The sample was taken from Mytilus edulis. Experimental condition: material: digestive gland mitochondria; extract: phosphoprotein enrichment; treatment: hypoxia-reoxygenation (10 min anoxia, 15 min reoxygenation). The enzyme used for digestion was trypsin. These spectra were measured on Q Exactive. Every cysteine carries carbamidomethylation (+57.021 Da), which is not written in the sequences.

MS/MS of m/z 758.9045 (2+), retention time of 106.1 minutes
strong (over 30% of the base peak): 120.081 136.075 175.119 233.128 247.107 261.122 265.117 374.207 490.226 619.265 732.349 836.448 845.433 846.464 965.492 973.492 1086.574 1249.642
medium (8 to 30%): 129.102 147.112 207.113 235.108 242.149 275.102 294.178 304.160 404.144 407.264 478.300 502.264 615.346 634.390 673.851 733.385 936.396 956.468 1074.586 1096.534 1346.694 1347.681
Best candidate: VAPYLQLIEGEER
Confidence in the match: very high, 99%
Alternative assignments: none
Modifications: none
Elemental formula: C68H109N17O22
Monoisotopic mass: 1515.7933 Da
Matched intensity: 63%
Bonds covered: 10 of 12
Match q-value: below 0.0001
Measured neutral mass: 1515.794 Da
Stretches of unproven order: V1-A2, G10-E11
Peaks accounted for:
mz,ion
175.119,y1
304.160,y2
490.226,y4
619.265,y5
732.349,y6
845.433,y7
973.492,y8
1086.574,y9
1249.642,y10
1346.694,y11
673.851,y11^2
956.468,y8-NH3
233.128,int PY-CO
242.149,int LQ
261.122,int PY
374.207,int PYL
502.264,int PYLQ
615.346,int PYLQL
136.075,imm(Y)